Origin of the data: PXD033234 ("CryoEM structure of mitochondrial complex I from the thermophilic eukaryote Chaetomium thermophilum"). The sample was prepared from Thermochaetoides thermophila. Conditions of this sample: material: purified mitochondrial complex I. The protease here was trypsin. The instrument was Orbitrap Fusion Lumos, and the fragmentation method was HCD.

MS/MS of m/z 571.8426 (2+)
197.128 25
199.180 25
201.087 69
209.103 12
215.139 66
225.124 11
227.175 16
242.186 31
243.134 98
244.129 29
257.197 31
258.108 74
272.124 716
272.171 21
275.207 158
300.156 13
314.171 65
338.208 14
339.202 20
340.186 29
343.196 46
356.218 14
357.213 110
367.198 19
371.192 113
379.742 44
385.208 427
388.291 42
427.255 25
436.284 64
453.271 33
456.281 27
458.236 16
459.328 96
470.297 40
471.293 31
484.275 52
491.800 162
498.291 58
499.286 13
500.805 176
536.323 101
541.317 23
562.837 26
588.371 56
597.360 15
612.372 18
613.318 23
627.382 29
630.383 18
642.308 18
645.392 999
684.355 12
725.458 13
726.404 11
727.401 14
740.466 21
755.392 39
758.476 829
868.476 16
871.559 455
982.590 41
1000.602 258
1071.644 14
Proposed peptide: AAELIGEAIKK
ID confidence: 99%
Mods: none
Formula: C51H91N13O16
Calculated monoisotopic mass: 1141.6707 Da
Matched intensity: 92%
Bonds covered: 9 of 10
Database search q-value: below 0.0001
Source protein: Prohibitin (CTHT_0057460, G0SCJ5)
Location: 252-262
Observed mass: 1141.671 Da
Fragment assignments: y2 (275.207) | y3 (388.291) | y4 (459.328) | y5 (588.371) | y6 (645.392) | y7 (758.476) | y7++ (379.742) | y8 (871.559) | y8++ (436.284) | y9 (1000.602) | y9++ (500.805) | y10 (1071.644) | y10++ (536.323) | b3 (272.124) | b4 (385.208) | b5 (498.291) | b7 (684.355) | b8 (755.392) | b9 (868.476) | y2-H2O (257.197) | y6-H2O (627.382) | y7-H2O (740.466) | y9-H2O (982.590) | y9-H2O++ (491.800) | b4-H2O (367.198) | a3 (244.129) | a4 (357.213) | a5 (470.297) | a8 (727.401) | p-H2O++ (562.837) | int LI-CO (199.180) | int AE (201.087) | int EL-CO (215.139) | int EL-H2O (225.124) | int LI (227.175) | int IK (242.186) | int EL (243.134) | int GEA (258.108) | int IGE (300.156) | int AEL (314.171) | int ELI-H2O (338.208) | int ELI (356.218) | int IGEA (371.192) | int AELI (427.255)